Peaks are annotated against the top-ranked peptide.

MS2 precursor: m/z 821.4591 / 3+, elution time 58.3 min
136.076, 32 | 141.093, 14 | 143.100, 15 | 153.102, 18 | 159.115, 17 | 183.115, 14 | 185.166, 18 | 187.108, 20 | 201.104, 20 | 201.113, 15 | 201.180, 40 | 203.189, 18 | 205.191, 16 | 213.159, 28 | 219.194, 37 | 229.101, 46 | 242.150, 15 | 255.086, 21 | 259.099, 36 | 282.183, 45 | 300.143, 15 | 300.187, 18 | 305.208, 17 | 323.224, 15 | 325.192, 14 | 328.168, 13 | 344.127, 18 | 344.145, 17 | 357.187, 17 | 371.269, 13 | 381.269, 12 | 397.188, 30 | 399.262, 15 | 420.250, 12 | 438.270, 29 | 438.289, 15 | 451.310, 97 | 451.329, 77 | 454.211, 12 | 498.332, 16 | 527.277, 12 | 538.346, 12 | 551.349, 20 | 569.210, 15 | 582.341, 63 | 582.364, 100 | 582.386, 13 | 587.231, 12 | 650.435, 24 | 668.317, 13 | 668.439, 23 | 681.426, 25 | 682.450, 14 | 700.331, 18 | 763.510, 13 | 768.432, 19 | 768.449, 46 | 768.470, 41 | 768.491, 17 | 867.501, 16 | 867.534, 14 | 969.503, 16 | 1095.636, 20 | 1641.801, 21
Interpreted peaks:
451.310	y1
582.364	y2
681.426	y3
768.449	y4
867.534	y5
1095.636	y7
213.159	b2
300.187	b3
399.262	b4
498.332	b5
668.439	b7
282.183	b3-H2O
650.435	b7-H2O
763.510	b8-H2O
185.166	a2
371.269	a4
344.127	internal-DPM
344.145	internal-DEV
Likeliest peptide: VLSVVGLLQDEVDPMVSVMK[iTRAQ8plex] (99%)
Modifications: an iTRAQ 8-plex tag on K20
Molecular formula: C102[13C]7H188N25[15N]O33S2
Calculated mass: 2461.3479 Da
Backbone bonds with an ion: 11 of 19
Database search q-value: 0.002
Neutral mass: 2461.355 Da

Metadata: The biological material was derived from Arachis hypogaea. The proteins were cleaved with trypsin. The experiment used TripleTOF 5600 as its mass spectrometer.